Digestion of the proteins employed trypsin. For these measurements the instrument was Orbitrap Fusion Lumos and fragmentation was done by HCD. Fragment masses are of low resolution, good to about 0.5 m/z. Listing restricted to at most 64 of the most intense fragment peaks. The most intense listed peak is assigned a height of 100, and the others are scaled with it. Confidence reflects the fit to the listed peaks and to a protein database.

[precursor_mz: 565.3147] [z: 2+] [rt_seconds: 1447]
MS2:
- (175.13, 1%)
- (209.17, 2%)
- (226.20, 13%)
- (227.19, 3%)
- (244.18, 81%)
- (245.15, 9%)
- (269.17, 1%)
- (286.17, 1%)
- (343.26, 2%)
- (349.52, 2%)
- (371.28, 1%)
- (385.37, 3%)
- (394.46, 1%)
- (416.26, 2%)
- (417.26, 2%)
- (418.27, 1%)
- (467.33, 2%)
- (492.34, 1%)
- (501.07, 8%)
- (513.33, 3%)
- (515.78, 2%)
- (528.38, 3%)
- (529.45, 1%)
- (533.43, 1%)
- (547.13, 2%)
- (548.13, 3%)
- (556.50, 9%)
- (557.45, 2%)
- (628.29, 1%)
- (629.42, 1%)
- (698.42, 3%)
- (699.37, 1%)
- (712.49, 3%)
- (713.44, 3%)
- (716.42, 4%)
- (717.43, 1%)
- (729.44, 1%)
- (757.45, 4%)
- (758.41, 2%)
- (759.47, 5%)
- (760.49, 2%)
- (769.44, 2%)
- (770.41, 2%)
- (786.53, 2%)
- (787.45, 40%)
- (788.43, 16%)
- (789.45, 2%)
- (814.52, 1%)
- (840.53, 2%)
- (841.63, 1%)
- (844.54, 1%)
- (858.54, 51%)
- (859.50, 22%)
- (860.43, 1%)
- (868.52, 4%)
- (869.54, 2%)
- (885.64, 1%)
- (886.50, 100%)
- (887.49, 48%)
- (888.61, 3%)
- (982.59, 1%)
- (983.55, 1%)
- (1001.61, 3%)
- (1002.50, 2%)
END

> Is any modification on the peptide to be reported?
No modification to report.

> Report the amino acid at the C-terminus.
Lysine (K)

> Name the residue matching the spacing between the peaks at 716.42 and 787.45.
Gap: 71.03 | Match: alanine (A) | Residue mass: 71.04

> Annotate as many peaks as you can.
226.20 y2-18
244.18 y2
343.26 y3
501.07 y9^2
528.38 b4
529.45 b4 M+1
556.50 precursor-18^2
698.42 b6-18
713.44 y7-18
716.42 b6
717.43 b6 M+1
759.47 a7
787.45 b7
788.43 b7 M+1
858.54 a8
868.52 b8-18
886.50 b8
887.49 b8 M+1

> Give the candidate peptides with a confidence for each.
1. ERLETSAVPK: 99%